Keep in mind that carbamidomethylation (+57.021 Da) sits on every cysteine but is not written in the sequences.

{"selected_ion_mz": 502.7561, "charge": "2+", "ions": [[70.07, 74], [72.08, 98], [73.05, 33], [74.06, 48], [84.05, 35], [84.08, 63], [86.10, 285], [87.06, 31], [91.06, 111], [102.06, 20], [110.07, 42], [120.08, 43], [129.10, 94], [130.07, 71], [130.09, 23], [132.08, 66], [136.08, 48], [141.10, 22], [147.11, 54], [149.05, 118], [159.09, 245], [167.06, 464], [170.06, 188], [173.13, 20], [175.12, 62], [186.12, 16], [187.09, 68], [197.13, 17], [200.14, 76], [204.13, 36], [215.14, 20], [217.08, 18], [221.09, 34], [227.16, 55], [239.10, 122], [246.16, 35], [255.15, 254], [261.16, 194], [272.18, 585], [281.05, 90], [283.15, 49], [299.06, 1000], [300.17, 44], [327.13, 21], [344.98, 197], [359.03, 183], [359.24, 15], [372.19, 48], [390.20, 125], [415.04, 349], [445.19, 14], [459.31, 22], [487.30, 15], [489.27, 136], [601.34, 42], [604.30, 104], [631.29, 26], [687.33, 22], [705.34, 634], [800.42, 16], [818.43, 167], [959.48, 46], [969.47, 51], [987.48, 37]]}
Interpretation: WITDVEGGK
Match probability: 99%
PTMs: none; Calculated monoisotopic mass: 1003.4975 Da; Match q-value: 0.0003; Source protein: DNA polymerase I (polA, A0A7H8UB50); Residues the ladder does not order: none
Peak assignments: {"y1 +K": 147.11, "y2 +G": 204.13, "y3 +G": 261.16, "y4 +E": 390.20, "y5 +V": 489.27, "y6 +D": 604.30, "y7 +T": 705.34, "y8 +I": 818.43, "b2 +WI": 300.17, "y1-H2O": 129.10, "y1-NH3": 130.09, "y2-H2O": 186.12, "y4-H2O": 372.19, "y7-H2O": 687.33, "y8-H2O": 800.42, "a2": 272.18, "int TDVE": 445.19, "immonium V": 72.08, "immonium T": 74.06, "immonium E-H2O": 84.05, "immonium K-NH3": 84.08, "immonium L/I": 86.10, "immonium E": 102.06, "immonium W": 159.09}

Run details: This sample is of Enterobacter cloacae origin. Sample details: strain: ATCC 23355; material: cell lysate; extract: streptavidin enrichment of click-labelled proteins. Digest: trypsin. The instrument was Q Exactive Plus. Peaks come from MaxQuant's processed lists, in which most multiply charged fragments are given as 1+.